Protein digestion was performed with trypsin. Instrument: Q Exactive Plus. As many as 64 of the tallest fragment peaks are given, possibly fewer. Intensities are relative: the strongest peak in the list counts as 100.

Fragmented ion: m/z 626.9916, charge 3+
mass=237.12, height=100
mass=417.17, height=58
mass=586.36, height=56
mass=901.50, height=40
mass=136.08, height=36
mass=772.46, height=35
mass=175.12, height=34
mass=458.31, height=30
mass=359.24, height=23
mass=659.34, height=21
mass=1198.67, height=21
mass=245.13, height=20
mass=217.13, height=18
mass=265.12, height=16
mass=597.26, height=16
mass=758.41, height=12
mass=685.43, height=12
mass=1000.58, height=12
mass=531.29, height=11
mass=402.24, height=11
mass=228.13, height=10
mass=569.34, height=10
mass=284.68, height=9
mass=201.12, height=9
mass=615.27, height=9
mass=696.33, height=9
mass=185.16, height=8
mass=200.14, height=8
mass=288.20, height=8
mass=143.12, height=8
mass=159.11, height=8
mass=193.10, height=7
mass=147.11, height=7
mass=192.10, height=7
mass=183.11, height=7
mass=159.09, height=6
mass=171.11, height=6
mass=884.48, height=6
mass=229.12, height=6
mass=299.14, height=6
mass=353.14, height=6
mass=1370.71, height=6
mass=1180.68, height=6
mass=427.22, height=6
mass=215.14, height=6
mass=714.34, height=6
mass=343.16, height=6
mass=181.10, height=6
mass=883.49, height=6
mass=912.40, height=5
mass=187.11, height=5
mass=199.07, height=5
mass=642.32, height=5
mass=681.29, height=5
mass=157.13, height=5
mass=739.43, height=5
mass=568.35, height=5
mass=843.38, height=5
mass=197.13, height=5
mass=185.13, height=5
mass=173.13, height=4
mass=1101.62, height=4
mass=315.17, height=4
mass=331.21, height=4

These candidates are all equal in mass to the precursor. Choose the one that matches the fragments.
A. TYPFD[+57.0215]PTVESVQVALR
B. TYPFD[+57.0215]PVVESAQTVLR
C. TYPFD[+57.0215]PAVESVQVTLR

TYPFD[+57.0215]PTVESVQVALR, option A.

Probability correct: 0.85
Matched peaks:
* 175.12 = y1+
* 288.20 = y2+
* 359.24 = y3+
* 458.31 = y4+
* 586.36 = y5+
* 685.43 = y6+
* 772.46 = y7+
* 901.50 = y8+
* 1000.58 = y9+
* 1101.62 = y10+
* 1198.67 = y11+
* 1370.71 = y12+
* 265.12 = b2+
* 681.29 = b5+
* 569.34 = y5-NH3+
* 883.49 = y8-H2O+
* 884.48 = y8-NH3+
* 237.12 = a2+
* 143.12 = VA-CO internal
* 157.13 = AL-CO internal
* 159.11 = SV-CO internal
* 171.11 = VA internal
* 173.13 = TV-CO internal
* 183.11 = TV-H2O internal
* 185.13 = AL internal
* 187.11 = SV internal
* 200.14 = VQ-CO internal
* 201.12 = TV internal
* 217.13 = PF-CO internal
* 228.13 = VQ internal
* 229.12 = VE internal
* 245.13 = PF internal
* 315.17 = SVQ internal
* 417.17 = PFD[+57.0215] internal
* 427.22 = PTVE internal
* 615.27 = PFD[+57.0215]PT internal
* 714.34 = PFD[+57.0215]PTV internal
* 136.08 = Imm-Y